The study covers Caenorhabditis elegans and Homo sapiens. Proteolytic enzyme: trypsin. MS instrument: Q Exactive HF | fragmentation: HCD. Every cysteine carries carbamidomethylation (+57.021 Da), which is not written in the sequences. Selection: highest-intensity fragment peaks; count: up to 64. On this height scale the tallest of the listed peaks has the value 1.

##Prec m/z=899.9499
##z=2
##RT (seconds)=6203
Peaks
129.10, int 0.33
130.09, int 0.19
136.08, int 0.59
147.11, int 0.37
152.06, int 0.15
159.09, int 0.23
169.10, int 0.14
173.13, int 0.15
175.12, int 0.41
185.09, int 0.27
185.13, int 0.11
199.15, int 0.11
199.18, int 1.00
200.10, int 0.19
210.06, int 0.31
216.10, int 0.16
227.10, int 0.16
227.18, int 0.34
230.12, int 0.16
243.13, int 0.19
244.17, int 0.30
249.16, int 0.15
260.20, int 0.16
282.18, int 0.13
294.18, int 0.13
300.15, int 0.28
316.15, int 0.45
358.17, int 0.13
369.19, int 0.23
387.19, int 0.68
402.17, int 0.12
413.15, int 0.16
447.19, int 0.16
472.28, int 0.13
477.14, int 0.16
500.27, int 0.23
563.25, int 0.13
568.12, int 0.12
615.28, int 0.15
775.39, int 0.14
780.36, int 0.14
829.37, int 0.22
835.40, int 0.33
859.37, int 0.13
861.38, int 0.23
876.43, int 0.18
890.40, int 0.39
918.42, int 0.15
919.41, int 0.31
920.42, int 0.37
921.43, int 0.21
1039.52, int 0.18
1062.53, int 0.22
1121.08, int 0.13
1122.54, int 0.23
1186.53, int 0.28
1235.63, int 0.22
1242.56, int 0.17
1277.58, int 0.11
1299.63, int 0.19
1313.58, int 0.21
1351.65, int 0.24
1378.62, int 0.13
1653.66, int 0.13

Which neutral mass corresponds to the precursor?
(m/z − 1.00728) × 2 = 1797.885 Da.

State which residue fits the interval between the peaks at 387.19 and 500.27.
They sit 113.08 apart, and that matches leucine or isoleucine (L/I) (residue mass 113.08).

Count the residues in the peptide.
17 residues in total.

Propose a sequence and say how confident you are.
SDIALIM[+15.9949]YTSGTTGQPK (very strong, 99%)

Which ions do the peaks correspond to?
| m/z | ion |
|---|---|
| 387.19 | b(4) |
| 136.08 | imm. Y |
| 316.15 | b(3) |
| 147.11 | y(1) |
| 129.10 | y(1)-H2O |
| 244.17 | y(2) |
| 1186.53 | y(11) |
| 300.15 | internal-DIA |
| 500.27 | b(5) |
| 1122.54 | y(11)-CH4SO |
| 1235.63 | y(12)-CH4SO |
| 1299.63 | y(12) |
| 130.09 | y(1)-NH3 |
| 1039.52 | y(10) |
| 775.39 | y(8) |
| 472.28 | a(5) |